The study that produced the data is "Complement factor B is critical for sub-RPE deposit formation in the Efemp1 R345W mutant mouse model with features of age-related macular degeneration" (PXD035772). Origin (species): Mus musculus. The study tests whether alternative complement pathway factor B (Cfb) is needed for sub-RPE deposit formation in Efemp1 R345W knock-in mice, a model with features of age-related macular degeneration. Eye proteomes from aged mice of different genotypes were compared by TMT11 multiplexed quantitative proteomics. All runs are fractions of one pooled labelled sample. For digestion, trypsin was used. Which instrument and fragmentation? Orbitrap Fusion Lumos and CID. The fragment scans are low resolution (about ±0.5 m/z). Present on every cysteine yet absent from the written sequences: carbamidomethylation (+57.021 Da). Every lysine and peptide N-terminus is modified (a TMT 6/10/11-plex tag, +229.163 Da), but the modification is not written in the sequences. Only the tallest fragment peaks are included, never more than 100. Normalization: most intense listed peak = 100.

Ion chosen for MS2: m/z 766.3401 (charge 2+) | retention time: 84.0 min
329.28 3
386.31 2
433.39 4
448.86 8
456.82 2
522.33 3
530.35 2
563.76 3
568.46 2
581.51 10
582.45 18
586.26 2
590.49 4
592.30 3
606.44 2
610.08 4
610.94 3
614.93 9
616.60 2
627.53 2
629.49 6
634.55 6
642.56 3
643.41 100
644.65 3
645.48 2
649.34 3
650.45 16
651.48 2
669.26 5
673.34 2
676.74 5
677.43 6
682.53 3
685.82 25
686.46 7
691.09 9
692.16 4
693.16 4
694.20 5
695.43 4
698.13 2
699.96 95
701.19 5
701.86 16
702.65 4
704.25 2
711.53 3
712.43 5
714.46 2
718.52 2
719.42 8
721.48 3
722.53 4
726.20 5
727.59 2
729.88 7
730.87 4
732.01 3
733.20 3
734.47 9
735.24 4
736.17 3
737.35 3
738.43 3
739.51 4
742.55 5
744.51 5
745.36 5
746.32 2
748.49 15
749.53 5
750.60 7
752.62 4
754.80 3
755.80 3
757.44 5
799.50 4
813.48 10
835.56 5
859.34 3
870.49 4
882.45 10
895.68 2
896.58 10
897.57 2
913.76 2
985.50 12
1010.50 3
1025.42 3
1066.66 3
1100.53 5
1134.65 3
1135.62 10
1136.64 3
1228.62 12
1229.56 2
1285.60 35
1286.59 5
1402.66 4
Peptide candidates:
#1 EYQYGDDQGID: fairly confident
Modified residues: only the fixed ones
Elemental formula: C63[13C]4H95N14[15N]O26
Calculated mass: 1530.6677 Da
Mass error: -1.4 ppm
Termini: one end was not made by the enzyme
Residues whose order the peaks leave open: E1-Y2, I10-D11
Fragment annotation:
1285.60  b9+
650.45  b3+
985.50  b6+
1228.62  b8+
813.48  b4+
882.45  y8+
719.42  y7+
1286.59  b9+ iso1
1100.53  b7+
870.49  b5+
522.33  b2+
1010.50  y9+
651.48  b3+ iso1
1229.56  b8+ iso1